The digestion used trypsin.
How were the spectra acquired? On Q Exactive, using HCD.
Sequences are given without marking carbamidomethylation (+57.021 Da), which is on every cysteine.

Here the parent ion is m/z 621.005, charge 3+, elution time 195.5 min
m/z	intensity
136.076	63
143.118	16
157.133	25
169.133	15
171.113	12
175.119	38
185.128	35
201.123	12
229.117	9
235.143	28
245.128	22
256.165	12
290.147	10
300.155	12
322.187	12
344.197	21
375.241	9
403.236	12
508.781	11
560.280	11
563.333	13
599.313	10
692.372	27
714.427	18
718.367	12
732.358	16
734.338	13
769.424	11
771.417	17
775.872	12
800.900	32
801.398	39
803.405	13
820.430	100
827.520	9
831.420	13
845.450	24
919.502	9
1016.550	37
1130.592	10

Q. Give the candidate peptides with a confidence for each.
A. LAAFLSQNPVQEQLFR (confident, 99%)

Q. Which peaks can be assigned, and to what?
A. 175.119 y1 +R; 322.187 y2 +F; 563.333 y4 +QL; 692.372 y5 +E; 820.430 y6 +Q; 919.502 y7 +V; 1016.550 y8 +P; 508.781 y8^2+; 1130.592 y9 +N; 185.128 b2 +LA; 256.165 b3 +A; 403.236 b4 +F; 845.450 b8; 803.405 y6-17; 157.133 a2; 375.241 a4; 201.123 LS internal; 290.147 AAF internal

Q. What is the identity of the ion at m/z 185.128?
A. m/z 185.128 is assigned as b2, that is, the first 2 residues (LA), charge 1+.

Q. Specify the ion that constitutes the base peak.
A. Peak m/z 820.430 -> y6: the last 6 residues (QEQLFR), charge 1+.